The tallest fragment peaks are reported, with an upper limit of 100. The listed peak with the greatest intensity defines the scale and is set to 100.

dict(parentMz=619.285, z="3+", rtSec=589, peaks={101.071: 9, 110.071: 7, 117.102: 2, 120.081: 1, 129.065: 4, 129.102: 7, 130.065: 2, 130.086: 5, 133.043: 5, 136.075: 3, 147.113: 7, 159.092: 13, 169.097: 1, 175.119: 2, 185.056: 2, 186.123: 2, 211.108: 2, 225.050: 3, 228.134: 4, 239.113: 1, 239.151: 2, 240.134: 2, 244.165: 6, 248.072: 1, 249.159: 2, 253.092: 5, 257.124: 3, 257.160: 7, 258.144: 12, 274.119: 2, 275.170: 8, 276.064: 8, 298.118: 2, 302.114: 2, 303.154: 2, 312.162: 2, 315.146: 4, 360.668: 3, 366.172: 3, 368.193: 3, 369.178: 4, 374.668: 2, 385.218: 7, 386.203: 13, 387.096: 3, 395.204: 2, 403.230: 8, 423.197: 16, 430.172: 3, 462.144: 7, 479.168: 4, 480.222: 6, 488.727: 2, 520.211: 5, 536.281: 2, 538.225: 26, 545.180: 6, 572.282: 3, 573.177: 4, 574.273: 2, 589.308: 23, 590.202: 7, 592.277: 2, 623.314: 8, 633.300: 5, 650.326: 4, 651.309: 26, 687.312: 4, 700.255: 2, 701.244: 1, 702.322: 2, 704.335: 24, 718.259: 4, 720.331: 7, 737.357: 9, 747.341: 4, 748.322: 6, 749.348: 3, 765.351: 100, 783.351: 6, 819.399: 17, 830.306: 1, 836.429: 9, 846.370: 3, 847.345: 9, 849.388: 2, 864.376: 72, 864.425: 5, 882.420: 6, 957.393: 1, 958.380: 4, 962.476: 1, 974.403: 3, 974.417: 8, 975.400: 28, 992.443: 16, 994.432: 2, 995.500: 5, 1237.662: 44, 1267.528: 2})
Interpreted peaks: y1 147.113, y2 275.170, y3 403.230, y4 589.308, y5 704.335, y6 864.376, b4 423.197, b5 538.225, b6 651.309, b7 765.351, b8 864.425, b11 1267.528, y1-H2O 129.102, y1-NH3 130.086, y2-H2O 257.160, y3-H2O 385.218, y3-NH3 386.203, y4-NH3 572.282, y5-NH3 687.312, y6-NH3 847.345, y7-H2O 974.417, y7-NH3 975.400, b5-H2O 520.211, b6-H2O 633.300, b7-H2O 747.341, b7-NH3 748.322, b7-NH3^2 374.668, a3 258.144, a4 395.204, a6 623.314, a7 737.357, a8 836.429, LN internal 228.134, C[Carbamidomethyl]D-CO internal 248.072, HD internal 253.092, QQ internal 257.124, DW-CO internal 274.119, C[Carbamidomethyl]D internal 276.064, DW internal 302.114, WQ internal 315.146, DWQ internal 430.172, C[Carbamidomethyl]DW internal 462.144, HDLN internal 480.222, QC[Carbamidomethyl]DW internal 590.202, immonium Q 101.071, immonium H 110.071, immonium C(cam) 133.043, immonium W 159.092
Possible peptides:
* DGLHDLNVQC[Carbamidomethyl]DWQQK - firm, 99%
PTMs: carbamidomethylation on C10
Calculated monoisotopic mass: 1854.8319 Da
Intensity explained: 72%
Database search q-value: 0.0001
Order not fixed by the main ion series: D1-H4

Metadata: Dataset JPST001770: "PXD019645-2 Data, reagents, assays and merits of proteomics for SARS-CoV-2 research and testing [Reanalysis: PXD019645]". Enzyme: trypsin. Instrument used: Orbitrap Fusion Lumos.